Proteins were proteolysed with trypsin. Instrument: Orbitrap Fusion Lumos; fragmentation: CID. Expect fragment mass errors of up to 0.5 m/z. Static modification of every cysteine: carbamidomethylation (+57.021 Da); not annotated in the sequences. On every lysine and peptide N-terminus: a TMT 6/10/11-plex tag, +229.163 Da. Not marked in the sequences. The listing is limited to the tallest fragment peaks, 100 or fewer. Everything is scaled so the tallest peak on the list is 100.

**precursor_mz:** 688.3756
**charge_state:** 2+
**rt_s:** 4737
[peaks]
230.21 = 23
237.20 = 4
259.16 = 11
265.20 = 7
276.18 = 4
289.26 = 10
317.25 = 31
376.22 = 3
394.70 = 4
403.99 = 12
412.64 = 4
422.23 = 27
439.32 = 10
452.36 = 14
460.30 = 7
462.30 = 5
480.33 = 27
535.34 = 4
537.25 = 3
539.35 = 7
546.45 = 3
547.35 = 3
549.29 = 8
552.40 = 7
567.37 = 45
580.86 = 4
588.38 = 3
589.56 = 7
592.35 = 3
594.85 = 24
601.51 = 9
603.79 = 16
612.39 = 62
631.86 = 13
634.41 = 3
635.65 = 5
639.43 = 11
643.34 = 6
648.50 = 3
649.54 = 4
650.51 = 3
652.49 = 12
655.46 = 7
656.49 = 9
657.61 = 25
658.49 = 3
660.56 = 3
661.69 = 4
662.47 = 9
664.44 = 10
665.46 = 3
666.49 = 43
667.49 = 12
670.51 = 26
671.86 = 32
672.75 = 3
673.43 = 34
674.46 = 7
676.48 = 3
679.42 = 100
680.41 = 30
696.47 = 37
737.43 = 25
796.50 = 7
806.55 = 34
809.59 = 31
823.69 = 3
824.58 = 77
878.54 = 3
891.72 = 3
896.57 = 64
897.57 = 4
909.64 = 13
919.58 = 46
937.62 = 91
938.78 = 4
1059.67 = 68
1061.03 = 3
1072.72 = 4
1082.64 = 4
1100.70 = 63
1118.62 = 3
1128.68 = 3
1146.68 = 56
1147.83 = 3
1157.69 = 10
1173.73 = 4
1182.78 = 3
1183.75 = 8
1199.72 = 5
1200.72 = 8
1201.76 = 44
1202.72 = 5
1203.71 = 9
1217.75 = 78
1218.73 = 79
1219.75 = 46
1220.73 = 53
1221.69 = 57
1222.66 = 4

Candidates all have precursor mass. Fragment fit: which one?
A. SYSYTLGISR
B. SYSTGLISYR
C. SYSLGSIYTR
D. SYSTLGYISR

It's C: SYSLGSIYTR. b and y ions with a match: 7 for A, 7 for B, 17 for C and 8 for D.

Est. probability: 99%
Ion assignments: {"precursor-18^2": 679.42, "b_7": 937.62, "b_6": 824.58, "y_9": 1059.67, "y_8": 896.57, "b_8": 1100.70, "b_7-18": 919.58, "b_3": 567.37, "b_9": 1201.76, "y_6": 696.47, "b_6-18": 806.55, "b_1": 317.25, "y_7": 809.59, "y_3-17": 422.23, "b_2": 480.33, "b_5": 737.43, "a_2": 452.36, "a_7": 909.64, "a_4": 652.49, "y_2-17": 259.16, "y_5": 639.43, "y_3": 439.32, "a_1": 289.26, "b_4-18": 662.47, "b_9-18": 1183.75, "b_3-18": 549.29, "y_4": 552.40, "a_3": 539.35, "a_6": 796.50, "b_2-18": 462.30, "b_9 M+1": 1202.72, "y_2": 276.18, "a_8": 1072.72, "y_4-17": 535.34, "y_8 M+1": 897.57, "b_8-18": 1082.64, "b_7 M+1": 938.78, "a_9": 1173.73, "y_8-18": 878.54}